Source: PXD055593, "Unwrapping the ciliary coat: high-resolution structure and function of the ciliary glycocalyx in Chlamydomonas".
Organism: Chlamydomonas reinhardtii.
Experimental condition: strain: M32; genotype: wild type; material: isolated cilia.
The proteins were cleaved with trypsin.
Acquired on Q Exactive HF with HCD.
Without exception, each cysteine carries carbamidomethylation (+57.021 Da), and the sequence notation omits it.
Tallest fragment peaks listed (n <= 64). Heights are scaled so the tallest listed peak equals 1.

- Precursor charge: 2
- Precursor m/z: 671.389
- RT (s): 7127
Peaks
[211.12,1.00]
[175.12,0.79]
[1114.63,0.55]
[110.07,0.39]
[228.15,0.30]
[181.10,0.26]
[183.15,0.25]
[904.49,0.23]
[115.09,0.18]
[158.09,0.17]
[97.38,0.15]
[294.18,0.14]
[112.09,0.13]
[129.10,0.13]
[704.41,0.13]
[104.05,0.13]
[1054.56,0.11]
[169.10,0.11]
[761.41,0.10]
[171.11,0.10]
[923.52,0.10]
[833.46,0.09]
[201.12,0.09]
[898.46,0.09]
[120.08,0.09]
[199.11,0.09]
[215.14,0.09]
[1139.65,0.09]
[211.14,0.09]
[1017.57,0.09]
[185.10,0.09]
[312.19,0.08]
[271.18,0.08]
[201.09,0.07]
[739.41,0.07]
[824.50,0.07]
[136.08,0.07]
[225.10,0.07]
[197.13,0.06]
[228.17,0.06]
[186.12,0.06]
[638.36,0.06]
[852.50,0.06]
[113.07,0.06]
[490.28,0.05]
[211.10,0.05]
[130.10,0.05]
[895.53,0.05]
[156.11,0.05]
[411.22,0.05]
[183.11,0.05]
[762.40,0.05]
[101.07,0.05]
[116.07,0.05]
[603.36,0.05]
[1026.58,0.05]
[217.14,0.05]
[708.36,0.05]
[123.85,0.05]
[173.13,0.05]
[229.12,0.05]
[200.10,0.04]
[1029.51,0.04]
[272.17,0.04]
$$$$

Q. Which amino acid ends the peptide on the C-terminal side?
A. R (arginine).

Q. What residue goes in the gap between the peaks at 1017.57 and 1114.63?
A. gap=97.06; residue=proline (P); residue mass=97.05

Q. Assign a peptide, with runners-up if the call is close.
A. ARPLAETLAMLR
Match confidence: 0.99

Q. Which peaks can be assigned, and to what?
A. 211.12 b2-NH3+; 175.12 y1+; 1114.63 y10+; 228.15 b2+; 183.15 int(PL-CO); 904.49 y8+; 158.09 y1-NH3+; 112.09 Imm-R-NH3; 704.41 y6+; 104.05 Imm-M; 1054.56 b10+; 923.52 b9+; 833.46 y7+; 215.14 int(TL); 211.14 int(PL); 1017.57 y9+; 271.18 y2-NH3+; 201.09 int(AE); 739.41 b7+; 824.50 a8+; 197.13 int(TL-H2O); 638.36 b6+; 852.50 b8+; 490.28 y4+; 895.53 a9+; 411.22 int(PLAE); 603.36 y5+; 1026.58 a10+

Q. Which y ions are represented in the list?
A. y1, y4, y5, y6, y7, y8, y9 and y10.

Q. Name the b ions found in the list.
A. b2, b6, b7, b8, b9 and b10.

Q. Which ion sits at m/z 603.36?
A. The ion y5+ gives the peak at m/z 603.36; it corresponds to the last 5 residues (LAMLR), charge 1+.

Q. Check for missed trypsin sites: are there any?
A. No missed sites.